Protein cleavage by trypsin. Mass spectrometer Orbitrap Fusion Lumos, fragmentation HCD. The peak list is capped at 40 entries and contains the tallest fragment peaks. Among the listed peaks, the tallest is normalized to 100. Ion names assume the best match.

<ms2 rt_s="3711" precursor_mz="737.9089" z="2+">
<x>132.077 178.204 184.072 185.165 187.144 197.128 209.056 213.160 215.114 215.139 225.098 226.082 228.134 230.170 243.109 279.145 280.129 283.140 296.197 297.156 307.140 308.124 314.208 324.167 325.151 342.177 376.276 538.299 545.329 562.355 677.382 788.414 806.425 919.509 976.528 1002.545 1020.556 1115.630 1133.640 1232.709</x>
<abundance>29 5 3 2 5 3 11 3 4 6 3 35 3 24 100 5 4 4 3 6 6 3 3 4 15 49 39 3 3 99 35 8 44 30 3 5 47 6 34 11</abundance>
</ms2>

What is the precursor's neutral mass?
Neutral mass: 1473.803 Da; formula: (m/z − 1.00728) × 2.

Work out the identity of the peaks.
y(1) 376.276, y(2) 562.355, y(3) 677.382, y(4) 806.425, y(5) 919.509, y(6) 1020.556, y(7) 1133.640, y(8) 1232.709, b(2) 243.109, b(3) 342.177, y(2)-NH3 545.329, y(4)-H2O 788.414, y(6)-H2O 1002.545, y(7)-H2O 1115.630, b(2)-H2O 225.098, b(2)-NH3 226.082, b(3)-H2O 324.167, b(3)-NH3 325.151, b(5)-H2O 538.299, a(2) 215.114, VL-CO internal 185.165, LT-CO internal 187.144, LT-H2O internal 197.128, VL internal 213.160, LT internal 215.139, QV internal 228.134, VLT-H2O internal 296.197, VLT internal 314.208, tag ion 230.170

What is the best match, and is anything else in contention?
NQVLTLEDWK(+229.16), probability 99%